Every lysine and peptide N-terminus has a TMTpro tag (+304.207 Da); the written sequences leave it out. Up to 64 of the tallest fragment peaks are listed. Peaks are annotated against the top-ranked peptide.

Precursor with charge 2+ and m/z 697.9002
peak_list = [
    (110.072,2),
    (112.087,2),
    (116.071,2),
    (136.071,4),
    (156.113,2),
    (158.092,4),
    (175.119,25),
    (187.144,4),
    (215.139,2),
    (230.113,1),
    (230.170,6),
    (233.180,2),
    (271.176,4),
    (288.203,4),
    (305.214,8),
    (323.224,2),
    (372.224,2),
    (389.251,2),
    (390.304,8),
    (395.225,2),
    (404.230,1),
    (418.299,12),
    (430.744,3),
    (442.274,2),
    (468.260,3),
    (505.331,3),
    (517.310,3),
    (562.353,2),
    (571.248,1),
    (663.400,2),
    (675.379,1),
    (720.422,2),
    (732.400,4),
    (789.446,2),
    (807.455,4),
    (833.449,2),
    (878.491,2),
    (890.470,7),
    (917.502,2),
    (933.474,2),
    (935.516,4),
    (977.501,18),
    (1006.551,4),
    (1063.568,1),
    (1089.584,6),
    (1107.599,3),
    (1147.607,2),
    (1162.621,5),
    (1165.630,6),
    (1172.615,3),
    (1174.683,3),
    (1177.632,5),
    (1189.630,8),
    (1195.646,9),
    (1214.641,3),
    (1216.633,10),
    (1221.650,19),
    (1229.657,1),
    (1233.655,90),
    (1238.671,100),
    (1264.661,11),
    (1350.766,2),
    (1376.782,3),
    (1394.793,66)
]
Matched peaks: 1394.79 [precursor] | 175.12 [y1] | 977.50 [y11] | 418.30 [b1] | 390.30 [a1] | 305.21 [cleaved tag] | 890.47 [y10] | 1089.58 [b10-H2O] | 1006.55 [b9] | 807.46 [b6] | 288.20 [y2] | 732.40 [y8] | 271.18 [y2-NH3] | 158.09 [y1-NH3] | 935.52 [b8] | 1107.60 [b10] | 505.33 [b2] | 517.31 [y5] | 878.49 [b7] | 917.50 [b8-H2O] | 833.45 [y9] | 720.42 [b5] | 663.40 [b4] | 372.22 [y3-NH3] | 789.45 [b6-H2O] | 389.25 [y3] | 562.35 [b3] | 442.27 [y4-H2O] | 112.09 [R-NH3 immonium] | 675.38 [y7] | 230.11 [int(GAT)]
Assignment: LSGTGSAGATIR
Conf.: 99%
Chemical formula: C52[13C]7H104N16[15N]2O20
Species: Homo sapiens

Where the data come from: Sampled organism(s): Homo sapiens. Protease used: trypsin. What were the spectra measured on? Q Exactive HF-X. Note that fragments of known charge are reported as if singly charged.